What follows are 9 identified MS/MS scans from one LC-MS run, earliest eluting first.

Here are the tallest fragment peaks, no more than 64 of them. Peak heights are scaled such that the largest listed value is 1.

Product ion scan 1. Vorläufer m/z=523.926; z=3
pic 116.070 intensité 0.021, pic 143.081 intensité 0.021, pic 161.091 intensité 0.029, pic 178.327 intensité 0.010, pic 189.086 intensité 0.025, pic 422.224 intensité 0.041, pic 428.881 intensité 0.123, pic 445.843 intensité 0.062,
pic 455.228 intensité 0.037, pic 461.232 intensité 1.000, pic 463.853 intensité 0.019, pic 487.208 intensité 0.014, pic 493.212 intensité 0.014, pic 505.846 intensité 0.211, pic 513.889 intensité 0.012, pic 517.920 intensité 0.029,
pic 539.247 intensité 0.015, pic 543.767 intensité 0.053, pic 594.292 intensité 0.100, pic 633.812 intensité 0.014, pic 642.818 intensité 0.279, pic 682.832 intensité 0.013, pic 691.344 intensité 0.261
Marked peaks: y8++ (422.224), y11++ (543.767), y12++ (594.292), y13++ (642.818), y13+++ (428.881), y14++ (691.344), y14+++ (461.232), b2 (189.086), y13-H2O++ (633.812), y14-NH3++ (682.832), a2 (161.091), precursor-H2O+++ (517.920), int(PPTGAD) (539.247)
Proposed peptide: STPPTGADASAGERPR [90%]
Bond coverage: 5 of 15
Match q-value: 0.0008
Precursor neutral mass: 1568.756 Da

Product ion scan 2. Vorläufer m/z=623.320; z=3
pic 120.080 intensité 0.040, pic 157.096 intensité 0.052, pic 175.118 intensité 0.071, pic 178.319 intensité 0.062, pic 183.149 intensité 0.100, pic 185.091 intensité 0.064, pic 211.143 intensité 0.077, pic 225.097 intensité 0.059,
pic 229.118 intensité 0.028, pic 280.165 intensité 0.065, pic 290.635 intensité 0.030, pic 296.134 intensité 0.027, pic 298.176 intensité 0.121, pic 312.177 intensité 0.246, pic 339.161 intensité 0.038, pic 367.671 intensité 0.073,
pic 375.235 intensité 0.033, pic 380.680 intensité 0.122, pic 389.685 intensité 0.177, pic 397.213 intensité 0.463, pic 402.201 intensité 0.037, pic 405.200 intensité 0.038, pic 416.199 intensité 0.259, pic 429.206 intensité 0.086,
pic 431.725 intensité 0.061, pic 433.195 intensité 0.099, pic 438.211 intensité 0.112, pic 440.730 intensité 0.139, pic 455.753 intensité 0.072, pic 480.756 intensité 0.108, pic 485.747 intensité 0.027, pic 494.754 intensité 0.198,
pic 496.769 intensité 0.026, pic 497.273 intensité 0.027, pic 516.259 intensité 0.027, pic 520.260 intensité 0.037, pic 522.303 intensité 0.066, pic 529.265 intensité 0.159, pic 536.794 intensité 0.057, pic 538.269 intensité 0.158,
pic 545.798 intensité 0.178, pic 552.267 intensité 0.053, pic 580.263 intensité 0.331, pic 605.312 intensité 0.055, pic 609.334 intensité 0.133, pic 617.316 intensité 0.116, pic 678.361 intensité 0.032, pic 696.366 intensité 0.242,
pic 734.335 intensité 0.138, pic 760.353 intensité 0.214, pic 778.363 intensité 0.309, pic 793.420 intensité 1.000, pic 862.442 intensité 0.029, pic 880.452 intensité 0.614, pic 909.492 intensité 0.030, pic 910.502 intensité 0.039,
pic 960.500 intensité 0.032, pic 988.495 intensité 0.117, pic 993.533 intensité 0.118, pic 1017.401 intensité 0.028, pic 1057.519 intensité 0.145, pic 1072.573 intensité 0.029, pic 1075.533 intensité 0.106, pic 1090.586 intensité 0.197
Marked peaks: y1 (175.118), y3 (375.235), y4 (522.303), y5 (609.334), y6 (696.366), y7 (793.420), y7++ (397.213), y8 (880.452), y8++ (440.730), y9 (993.533), y9++ (497.273), y10 (1090.586), y10++ (545.798), b2 (225.097), b3 (296.134), b4 (433.195), b5 (580.263), b5++ (290.635), b6++ (339.161), b7 (778.363), b7++ (389.685), b8++ (438.211), b9 (988.495), b9++ (494.754), b10 (1075.533), b10++ (538.269), y6-H2O (678.361), y8-H2O (862.442), y8-H2O++ (431.725), y10-H2O (1072.573), y10-H2O++ (536.794), b7-H2O (760.353), b7-H2O++ (380.680), b8-H2O++ (429.206), b9-H2O++ (485.747), b10-H2O (1057.519), b10-H2O++ (529.265), a4 (405.200), a5 (552.267), a9 (960.500), precursor-H2O+++ (617.316), int(SP-CO) (157.096), int(PL-CO) (183.149), int(SP) (185.091), int(PL) (211.143), int(PLS-H2O) (280.165), int(PLS) (298.176), immonium F (120.080)
Proposed peptide: SHAHFPTPLSPSSFVTR [99%]
Bond coverage: 14 of 16
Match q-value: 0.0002
Precursor neutral mass: 1866.938 Da

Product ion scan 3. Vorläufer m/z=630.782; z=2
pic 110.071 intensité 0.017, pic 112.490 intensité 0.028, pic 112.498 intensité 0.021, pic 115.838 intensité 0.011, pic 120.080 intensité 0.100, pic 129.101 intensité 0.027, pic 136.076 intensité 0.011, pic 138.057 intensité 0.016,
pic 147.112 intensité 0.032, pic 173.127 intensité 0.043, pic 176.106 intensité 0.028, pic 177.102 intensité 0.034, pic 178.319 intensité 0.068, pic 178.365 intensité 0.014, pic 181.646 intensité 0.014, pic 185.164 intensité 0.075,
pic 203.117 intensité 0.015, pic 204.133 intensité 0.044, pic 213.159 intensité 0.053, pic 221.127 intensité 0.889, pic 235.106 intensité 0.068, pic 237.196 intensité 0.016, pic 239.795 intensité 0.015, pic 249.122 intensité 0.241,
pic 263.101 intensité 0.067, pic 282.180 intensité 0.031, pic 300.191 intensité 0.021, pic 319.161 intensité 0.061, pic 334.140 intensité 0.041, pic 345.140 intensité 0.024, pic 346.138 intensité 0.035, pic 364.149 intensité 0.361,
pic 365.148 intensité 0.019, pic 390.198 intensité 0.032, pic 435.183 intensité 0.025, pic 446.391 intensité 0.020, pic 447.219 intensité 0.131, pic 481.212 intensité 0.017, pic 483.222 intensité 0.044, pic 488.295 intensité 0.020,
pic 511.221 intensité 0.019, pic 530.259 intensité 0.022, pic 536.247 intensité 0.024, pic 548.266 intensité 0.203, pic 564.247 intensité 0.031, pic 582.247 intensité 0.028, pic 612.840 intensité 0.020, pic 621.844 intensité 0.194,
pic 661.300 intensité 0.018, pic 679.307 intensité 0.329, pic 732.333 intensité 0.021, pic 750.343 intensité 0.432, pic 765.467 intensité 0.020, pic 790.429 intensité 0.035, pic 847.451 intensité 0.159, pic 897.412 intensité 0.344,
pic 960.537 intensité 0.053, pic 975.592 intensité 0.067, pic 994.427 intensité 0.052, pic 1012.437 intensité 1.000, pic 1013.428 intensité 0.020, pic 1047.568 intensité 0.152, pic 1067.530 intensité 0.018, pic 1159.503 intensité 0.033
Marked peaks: y1 (147.112), y2 (204.133), y3 (319.161), y4 (390.198), y5 (447.219), y6 (548.266), y7 (679.307), y8 (750.343), y9 (897.412), y10 (1012.437), y11 (1159.503), b2 (249.122), b3 (364.149), b4 (511.221), y1-H2O (129.101), y6-H2O (530.259), y7-H2O (661.300), y8-H2O (732.333), y10-H2O (994.427), b3-H2O (346.138), b5-H2O (564.247), a2 (221.127), a4 (483.222), int(FD-CO) (235.106), int(FD) (263.101), int(DFA) (334.140), int(TGAD) (345.140), immonium F (120.080)
Proposed peptide: TFDFAMTGADGK [99%]
Bond coverage: 11 of 11
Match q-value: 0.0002
Precursor neutral mass: 1259.549 Da

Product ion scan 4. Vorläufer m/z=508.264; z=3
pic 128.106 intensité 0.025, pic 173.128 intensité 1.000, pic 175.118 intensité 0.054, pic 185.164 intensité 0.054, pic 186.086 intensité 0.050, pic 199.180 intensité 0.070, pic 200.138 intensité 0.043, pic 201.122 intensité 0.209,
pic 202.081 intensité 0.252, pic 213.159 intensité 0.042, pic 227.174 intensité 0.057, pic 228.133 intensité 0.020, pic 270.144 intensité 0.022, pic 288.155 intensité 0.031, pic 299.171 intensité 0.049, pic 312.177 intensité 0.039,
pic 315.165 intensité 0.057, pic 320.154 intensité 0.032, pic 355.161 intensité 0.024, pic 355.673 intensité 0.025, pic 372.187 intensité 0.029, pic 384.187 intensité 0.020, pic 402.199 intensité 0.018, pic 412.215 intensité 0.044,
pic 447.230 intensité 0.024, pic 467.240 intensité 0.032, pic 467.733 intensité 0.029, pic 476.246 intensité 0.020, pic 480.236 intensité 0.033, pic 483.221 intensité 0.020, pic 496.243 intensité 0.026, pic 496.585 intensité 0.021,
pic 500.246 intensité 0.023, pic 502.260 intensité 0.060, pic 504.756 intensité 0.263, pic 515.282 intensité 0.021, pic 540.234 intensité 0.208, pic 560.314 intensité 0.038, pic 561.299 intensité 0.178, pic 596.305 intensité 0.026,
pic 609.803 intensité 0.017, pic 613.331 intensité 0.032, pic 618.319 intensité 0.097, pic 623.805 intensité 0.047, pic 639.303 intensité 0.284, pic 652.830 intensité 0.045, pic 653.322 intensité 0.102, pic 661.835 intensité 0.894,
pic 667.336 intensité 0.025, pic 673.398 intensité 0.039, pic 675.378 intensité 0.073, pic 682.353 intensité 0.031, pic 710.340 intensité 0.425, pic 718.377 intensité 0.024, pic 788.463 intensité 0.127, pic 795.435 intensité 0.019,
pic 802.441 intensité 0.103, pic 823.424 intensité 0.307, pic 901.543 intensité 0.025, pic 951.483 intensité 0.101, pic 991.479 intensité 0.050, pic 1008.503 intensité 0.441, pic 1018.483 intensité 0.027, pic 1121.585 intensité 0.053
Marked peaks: y1 (175.118), y2 (312.177), y3 (540.234), y4 (639.303), y4++ (320.154), y5 (710.340), y5++ (355.673), y6 (823.424), y6++ (412.215), y7 (951.483), y7++ (476.246), y8 (1008.503), y8++ (504.756), y9 (1121.585), y9++ (561.299), y10++ (618.319), y11++ (661.835), y12++ (718.377), b2 (201.122), b3 (288.155), b4 (402.199), b5 (515.282), y7-NH3++ (467.733), y8-NH3 (991.479), y8-NH3++ (496.243), y10-NH3++ (609.803), y11-H2O++ (652.830), y11-NH3++ (653.322), b3-H2O (270.144), b4-H2O (384.187), b7-H2O (682.353), b8-H2O (795.435), a2 (173.128), precursor-H2O+++ (502.260), int(GQ) (186.086), int(NI-CO) (200.138), int(SN) (202.081), int(NI) (228.133), int(IGQ) (299.171), int(LSN) (315.165), int(SNIG) (372.187)
Proposed peptide: SLSNIGQLAVC(nem)HR [99%]
Bond coverage: 12 of 12
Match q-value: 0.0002
Precursor neutral mass: 1521.770 Da

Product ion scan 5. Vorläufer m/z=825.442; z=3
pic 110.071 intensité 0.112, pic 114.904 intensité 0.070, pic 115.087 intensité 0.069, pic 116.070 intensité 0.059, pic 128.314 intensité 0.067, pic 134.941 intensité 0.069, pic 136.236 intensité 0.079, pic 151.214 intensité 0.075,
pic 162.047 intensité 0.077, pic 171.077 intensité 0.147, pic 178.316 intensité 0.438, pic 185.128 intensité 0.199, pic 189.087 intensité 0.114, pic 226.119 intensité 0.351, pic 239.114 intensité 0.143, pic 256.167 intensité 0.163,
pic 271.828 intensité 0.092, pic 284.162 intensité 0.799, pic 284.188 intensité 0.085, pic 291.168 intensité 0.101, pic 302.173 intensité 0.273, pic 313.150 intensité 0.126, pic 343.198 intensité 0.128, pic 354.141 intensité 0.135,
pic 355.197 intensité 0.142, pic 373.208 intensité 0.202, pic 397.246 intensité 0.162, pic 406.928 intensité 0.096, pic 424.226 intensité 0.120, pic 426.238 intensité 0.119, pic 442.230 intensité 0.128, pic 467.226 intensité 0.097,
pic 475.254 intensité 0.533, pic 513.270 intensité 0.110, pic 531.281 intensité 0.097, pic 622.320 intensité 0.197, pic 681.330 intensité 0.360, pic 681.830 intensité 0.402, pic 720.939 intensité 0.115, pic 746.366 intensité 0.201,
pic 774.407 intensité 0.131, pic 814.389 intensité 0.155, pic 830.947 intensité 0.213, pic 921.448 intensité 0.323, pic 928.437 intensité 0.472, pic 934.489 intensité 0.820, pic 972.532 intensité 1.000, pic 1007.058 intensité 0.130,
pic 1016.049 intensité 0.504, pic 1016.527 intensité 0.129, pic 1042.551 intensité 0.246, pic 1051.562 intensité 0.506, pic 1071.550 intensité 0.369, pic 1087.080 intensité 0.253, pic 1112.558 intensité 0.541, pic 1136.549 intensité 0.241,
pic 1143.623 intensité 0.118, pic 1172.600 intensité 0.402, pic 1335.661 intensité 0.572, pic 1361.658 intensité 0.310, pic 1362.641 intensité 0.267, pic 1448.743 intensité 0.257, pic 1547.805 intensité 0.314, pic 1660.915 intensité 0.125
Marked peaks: y10 (934.489), y11 (1071.550), y12 (1172.600), y13 (1335.661), y14 (1448.743), y15 (1547.805), y15++ (774.407), y16 (1660.915), y16++ (830.947), y19++ (972.532), y20++ (1016.049), y21++ (1051.562), y22++ (1087.080), y23++ (1143.623), b2 (189.087), b3 (302.173), b4 (373.208), b6 (531.281), y21-H2O++ (1042.551), b2-H2O (171.077), b3-H2O (284.162), b4-H2O (355.197), b5-H2O (426.238), b6-H2O (513.270), int(LA) (185.128), int(TH) (239.114), int(LAA) (256.167), int(LAAS) (343.198), int(PSVI) (397.246), immonium H (110.071)
Proposed peptide: STLAASPSVIVLYTHPSSSASSIAK [99%]
Bond coverage: 12 of 24
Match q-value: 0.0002
Precursor neutral mass: 2473.304 Da

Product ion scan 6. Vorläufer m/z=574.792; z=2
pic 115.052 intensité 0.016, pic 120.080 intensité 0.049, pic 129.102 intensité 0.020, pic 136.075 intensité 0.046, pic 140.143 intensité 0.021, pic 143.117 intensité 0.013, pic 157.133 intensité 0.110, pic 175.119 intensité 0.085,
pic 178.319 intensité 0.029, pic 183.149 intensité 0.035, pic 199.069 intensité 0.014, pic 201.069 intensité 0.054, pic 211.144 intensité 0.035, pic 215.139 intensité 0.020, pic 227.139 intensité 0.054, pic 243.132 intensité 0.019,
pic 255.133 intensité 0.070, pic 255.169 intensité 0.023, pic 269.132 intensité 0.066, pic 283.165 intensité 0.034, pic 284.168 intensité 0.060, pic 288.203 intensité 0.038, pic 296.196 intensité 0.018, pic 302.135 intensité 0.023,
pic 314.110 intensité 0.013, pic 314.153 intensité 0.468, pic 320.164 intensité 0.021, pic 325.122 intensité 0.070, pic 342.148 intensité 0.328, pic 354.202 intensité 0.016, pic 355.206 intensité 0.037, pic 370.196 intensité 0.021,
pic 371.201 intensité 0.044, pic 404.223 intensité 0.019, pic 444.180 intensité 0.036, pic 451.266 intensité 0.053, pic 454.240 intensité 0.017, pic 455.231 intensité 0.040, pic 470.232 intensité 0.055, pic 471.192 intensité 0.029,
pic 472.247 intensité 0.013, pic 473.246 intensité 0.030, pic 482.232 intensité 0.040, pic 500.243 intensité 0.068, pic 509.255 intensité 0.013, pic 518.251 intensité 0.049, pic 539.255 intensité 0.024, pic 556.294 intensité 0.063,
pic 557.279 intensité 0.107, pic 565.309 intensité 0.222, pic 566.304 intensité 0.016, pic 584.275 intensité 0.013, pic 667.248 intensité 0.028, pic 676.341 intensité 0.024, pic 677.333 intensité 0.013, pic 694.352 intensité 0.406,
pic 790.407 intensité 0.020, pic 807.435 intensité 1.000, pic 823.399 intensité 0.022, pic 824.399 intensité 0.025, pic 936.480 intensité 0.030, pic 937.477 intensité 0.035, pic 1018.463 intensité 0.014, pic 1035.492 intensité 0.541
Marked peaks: y1 (175.119), y2 (288.203), y3 (451.266), y4 (565.309), y5 (694.352), y6 (807.435), y6++ (404.223), y7 (1035.492), y7++ (518.251), b2 (342.148), b3 (455.231), b4 (584.275), y5-H2O (676.341), y6-NH3 (790.407), y7-NH3 (1018.463), a2 (314.153), int(LE-CO) (215.139), int(LE) (243.132), int(C(nem)LE) (471.192), immonium Y (136.075)
Proposed peptide: LC(nem)LENYLR [99%]
Bond coverage: 7 of 7
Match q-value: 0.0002
Precursor neutral mass: 1147.569 Da

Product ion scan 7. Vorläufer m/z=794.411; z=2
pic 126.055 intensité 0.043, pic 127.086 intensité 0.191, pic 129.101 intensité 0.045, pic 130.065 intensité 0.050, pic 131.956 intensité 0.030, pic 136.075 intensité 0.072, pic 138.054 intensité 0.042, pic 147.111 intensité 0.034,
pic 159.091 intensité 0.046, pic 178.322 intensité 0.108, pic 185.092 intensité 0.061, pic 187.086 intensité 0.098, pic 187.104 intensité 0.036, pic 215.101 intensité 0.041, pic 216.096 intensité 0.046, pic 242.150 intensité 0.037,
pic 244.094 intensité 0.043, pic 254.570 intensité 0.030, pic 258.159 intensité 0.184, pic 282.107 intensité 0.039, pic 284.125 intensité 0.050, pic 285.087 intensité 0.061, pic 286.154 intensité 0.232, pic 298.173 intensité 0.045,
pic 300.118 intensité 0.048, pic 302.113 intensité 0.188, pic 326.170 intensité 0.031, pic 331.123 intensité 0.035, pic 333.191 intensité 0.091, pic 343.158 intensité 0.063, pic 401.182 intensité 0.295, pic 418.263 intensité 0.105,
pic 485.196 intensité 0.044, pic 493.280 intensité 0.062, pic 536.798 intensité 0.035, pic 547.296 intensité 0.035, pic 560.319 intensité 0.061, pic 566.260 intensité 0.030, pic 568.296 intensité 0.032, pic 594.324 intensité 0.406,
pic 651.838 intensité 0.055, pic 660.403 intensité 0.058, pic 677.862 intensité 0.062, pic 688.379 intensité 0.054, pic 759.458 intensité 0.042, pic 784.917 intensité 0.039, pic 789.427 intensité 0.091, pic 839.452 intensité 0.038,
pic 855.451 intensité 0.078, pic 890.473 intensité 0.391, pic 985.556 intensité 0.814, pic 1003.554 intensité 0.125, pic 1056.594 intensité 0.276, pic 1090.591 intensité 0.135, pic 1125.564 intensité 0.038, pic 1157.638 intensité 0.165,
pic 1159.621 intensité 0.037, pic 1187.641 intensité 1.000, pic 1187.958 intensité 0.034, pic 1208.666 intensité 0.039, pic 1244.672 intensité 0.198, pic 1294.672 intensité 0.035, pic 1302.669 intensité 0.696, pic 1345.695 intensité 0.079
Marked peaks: y1 (147.111), y2 (333.191), y4 (560.319), y5 (688.379), y6 (789.427), y7 (890.473), y8 (1003.554), y9 (1090.591), y10 (1187.641), y10++ (594.324), y11 (1302.669), y11++ (651.838), b2 (286.154), b3 (401.182), y1-H2O (129.101), y8-H2O++ (493.280), y9-H2O++ (536.798), a2 (258.159), int(PS) (185.092), int(DPS-H2O) (282.107), int(PSI) (298.173), int(DPS) (300.118), int(WD) (302.113), immonium W (159.091)
Proposed peptide: VWDPSITTQNIWK [99%]
Bond coverage: 10 of 12
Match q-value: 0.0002
Precursor neutral mass: 1586.807 Da

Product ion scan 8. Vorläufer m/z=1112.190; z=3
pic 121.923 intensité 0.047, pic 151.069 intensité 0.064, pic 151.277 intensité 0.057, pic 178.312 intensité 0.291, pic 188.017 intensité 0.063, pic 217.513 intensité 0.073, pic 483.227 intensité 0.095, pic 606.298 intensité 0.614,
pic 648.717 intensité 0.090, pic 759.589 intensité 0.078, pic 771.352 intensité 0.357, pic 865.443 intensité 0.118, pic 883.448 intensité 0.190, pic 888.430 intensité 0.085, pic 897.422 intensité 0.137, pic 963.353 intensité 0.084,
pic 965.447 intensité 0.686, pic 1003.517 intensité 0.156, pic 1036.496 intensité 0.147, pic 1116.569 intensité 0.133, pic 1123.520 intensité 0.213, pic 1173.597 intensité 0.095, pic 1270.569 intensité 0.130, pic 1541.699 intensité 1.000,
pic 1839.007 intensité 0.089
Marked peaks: y5 (606.298), y8 (965.447), y8++ (483.227), y10 (1123.520), y14 (1541.699), y14++ (771.352), b11 (1116.569), b12 (1173.597), b18-H2O++ (888.430)
Proposed peptide: GQHVGPLDAQLGM(ox)YGGPVPSSFSAPFDPYGNR [90%]
Bond coverage: 6 of 31
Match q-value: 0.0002
Precursor neutral mass: 3333.548 Da

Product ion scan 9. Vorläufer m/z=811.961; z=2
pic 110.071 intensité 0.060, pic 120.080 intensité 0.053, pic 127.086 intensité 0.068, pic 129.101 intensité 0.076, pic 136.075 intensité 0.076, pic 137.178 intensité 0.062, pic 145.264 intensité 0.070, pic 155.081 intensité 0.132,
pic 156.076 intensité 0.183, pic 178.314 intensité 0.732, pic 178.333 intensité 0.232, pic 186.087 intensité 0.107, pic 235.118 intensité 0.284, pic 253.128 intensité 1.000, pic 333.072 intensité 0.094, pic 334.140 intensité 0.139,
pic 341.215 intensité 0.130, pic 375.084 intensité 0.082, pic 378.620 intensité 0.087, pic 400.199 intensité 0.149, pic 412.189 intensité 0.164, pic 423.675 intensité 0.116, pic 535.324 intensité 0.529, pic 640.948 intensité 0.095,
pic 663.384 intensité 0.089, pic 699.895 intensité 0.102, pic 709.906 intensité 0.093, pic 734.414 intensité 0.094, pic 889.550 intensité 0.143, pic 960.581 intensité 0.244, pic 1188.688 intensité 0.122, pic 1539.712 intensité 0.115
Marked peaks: y3 (341.215), y5 (535.324), y6 (663.384), y8 (889.550), y9 (960.581), y11 (1188.688), y1-H2O (129.101), immonium Y (136.075)
Proposed peptide: AYSLDLALLQPPPPK [90%]
Bond coverage: 6 of 14
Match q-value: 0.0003
Precursor neutral mass: 1621.907 Da

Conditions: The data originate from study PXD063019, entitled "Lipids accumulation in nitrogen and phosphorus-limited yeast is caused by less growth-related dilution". Species listed for the study: Yarrowia lipolytica and Rhodotorula toruloides. Conditions of this sample: strain: IFO0880; material: cells; method: label-free data-dependent acquisition, Orbitrap Fusion Lumos. Cleaved with trypsin. Fragmented using HCD.